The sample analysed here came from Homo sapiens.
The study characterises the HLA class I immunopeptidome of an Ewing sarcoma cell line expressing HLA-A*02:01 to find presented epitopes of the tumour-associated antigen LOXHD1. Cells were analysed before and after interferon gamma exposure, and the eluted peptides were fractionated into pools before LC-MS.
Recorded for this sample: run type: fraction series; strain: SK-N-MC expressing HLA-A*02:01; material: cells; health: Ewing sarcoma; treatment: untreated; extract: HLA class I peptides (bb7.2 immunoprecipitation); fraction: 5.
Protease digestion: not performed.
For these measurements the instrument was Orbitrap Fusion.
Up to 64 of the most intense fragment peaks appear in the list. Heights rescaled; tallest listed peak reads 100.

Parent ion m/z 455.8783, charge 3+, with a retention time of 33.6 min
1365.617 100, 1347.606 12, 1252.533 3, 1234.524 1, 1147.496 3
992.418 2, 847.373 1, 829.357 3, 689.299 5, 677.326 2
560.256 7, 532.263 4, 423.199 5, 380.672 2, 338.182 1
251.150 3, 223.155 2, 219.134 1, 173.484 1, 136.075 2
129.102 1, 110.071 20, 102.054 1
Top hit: HLGDHEASYHSL
Estimated probability: 0.99
Modifications: none
Precursor mass error: +1.6 ppm
Protein's organism: Homo sapiens
Neutral mass: 1364.613 Da
Peak labels: 102.05: imm. E, 110.07: imm. H, 136.08: imm. Y, 219.13: y2, 223.16: a2, 251.15: b2, 338.18: y3-18, 380.67: b7^2, 423.20: b4, 532.26: a5, 560.26: b5, 677.33: y6, 689.30: b6, 829.36: b8-18, 847.37: b8, 992.42: b9-18, 1147.50: b10, 1234.52: b11, 1365.62: parent